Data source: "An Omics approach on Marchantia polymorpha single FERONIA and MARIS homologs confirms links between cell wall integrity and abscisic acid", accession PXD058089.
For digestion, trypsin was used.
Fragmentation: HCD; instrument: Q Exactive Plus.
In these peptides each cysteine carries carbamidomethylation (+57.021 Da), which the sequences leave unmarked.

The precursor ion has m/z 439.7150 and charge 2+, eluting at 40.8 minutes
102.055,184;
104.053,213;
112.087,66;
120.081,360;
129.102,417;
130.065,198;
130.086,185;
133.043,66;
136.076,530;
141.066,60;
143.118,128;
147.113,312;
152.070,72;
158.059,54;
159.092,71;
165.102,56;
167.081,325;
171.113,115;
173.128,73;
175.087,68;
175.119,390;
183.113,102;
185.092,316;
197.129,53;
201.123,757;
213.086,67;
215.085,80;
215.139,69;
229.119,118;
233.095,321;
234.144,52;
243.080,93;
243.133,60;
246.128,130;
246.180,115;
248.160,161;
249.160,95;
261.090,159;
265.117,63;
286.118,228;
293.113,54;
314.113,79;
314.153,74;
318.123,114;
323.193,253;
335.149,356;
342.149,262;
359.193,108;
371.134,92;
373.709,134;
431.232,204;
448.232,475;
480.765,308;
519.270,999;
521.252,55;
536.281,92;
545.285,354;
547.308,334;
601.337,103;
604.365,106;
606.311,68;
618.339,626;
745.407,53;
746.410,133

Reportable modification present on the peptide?
Negative.

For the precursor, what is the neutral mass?
Result 877.415 Da; calc: (m/z − 1.00728) × 2.

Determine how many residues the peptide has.
7 amino acid residues.

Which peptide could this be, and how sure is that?
EMVALCR - high, 99%

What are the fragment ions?
519.270,y4
618.339,y5
448.232,y3
175.119,y1
335.149,y2
233.095,a2
342.149,b3-H2O
104.053,M immonium
102.055,a1
261.090,b2
318.123,y2-NH3
243.080,b2-H2O
133.043,C(cam) immonium
112.087,R-NH3 immonium

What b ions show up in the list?
b2.

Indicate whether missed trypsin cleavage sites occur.
The peptide contains none.

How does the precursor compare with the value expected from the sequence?
Theoretical m/z = 439.7148, thus error = +0.5 ppm.

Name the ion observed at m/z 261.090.
You are looking at b2 at m/z 261.090, which corresponds to the first 2 residues (EM), charge 1+.